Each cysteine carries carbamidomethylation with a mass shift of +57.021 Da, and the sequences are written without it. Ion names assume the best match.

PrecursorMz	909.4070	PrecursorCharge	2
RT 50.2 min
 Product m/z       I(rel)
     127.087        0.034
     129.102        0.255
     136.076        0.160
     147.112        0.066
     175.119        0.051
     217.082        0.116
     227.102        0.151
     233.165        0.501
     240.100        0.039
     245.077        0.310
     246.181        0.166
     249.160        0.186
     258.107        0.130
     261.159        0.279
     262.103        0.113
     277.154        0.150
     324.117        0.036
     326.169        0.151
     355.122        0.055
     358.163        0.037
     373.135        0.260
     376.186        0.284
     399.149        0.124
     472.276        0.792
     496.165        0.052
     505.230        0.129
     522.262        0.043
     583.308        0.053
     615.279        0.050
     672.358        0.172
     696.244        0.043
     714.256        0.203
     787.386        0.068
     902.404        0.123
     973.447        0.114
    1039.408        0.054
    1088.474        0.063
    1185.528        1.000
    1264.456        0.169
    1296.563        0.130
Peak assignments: 147.11: y1 +K, 246.18: y2 +V, 472.28: y4 +PE, 672.36: y6 +AE, 787.39: y7 +D, 902.40: y8 +D, 973.45: y9 +A, 1088.47: y10 +D, 1185.53: y11 +P, 261.16: b2 +FL, 376.19: b3 +D, 505.23: b4 +E, 129.10: y1-H2O, 583.31: y5-H2O, 1296.56: y12-NH3, 615.28: b5-H2O, 233.17: a2, 217.08: DE-CO internal, 227.10: EP internal, 240.10: EQ-H2O internal, 245.08: DE internal, 258.11: EQ internal, 326.17: PEV internal, 355.12: DEQ-H2O internal, 358.16: LDE internal, 373.14: DEQ internal, 399.15: PDAD internal
ID: FLDEQPDADDAEPEVK
Confidence in the match: 99%
Formula: C78H116N18O32; Calculated monoisotopic mass: 1816.8003 Da; Matched intensity: 81%; Bonds covered: 12 of 15; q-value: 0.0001; Neutral mass: 1816.799 Da; Residues the ladder does not order: F1-L2, A11-E12, P13-E14

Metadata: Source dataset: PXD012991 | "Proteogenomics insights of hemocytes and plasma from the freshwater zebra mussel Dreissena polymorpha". The sample under study is from Dreissena polymorpha. The proteins underwent trypsin digestion. Acquired on Q Exactive.